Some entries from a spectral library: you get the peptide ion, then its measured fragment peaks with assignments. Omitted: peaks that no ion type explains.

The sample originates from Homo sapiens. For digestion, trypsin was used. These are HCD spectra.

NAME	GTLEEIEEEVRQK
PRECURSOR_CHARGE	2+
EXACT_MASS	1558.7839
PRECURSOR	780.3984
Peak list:
101.072 <18> = imm Q | 102.056 <8> = imm E | 129.103 <100> = y1-H2O | 147.114 <10> = y1 | 159.078 <6> = b2 |
254.151 <13> = b3-H2O | 431.276 <6> = y3 | 788.433 <9> = y6 | 917.473 <18> = y7 | 1030.561 <13> = y8 |
1159.602 <11> = y9 | 1288.648 <6> = y10
Probability: 99%

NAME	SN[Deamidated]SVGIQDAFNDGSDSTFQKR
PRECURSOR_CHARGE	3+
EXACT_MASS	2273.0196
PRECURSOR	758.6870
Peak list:
101.072 <27> = imm Q | 120.082 <90> = imm F | 143.119 <27> = internal GI-CO | 171.114 <22> = internal GI | 175.120 <60> = y1 |
203.068 <61> = b2 | 244.094 <57> = internal QD | 272.089 <100> = b3-H2O | 290.100 <62> = b3 | 303.216 <24> = y2 |
315.132 <31> = internal QDA | 371.158 <32> = b4-H2O | 428.180 <36> = b5-H2O | 431.275 <30> = y3 | 513.259 <29> = y9 2+ |
578.344 <34> = y4 | 627.793 <26> = y11 2+ | 679.392 <29> = y5 | 701.327 <38> = y12 2+ | 736.847 <55> = y13 2+ |
766.425 <78> = y6 | 794.360 <43> = y14 2+ | 794.861 <47> = y14 2+ isotope | 849.382 <22> = y15-H2O 2+ | 849.879 <70> = y15-NH3 2+ |
858.389 <57> = y15 2+ | 881.449 <42> = y7 | 943.441 <73> = y17 2+ | 968.484 <30> = y8 | 992.980 <23> = y18 2+ |
1025.506 <100> = y9 | 1140.534 <52> = y10 | 1254.578 <67> = y11 | 1401.651 <31> = y12
Probability: 95%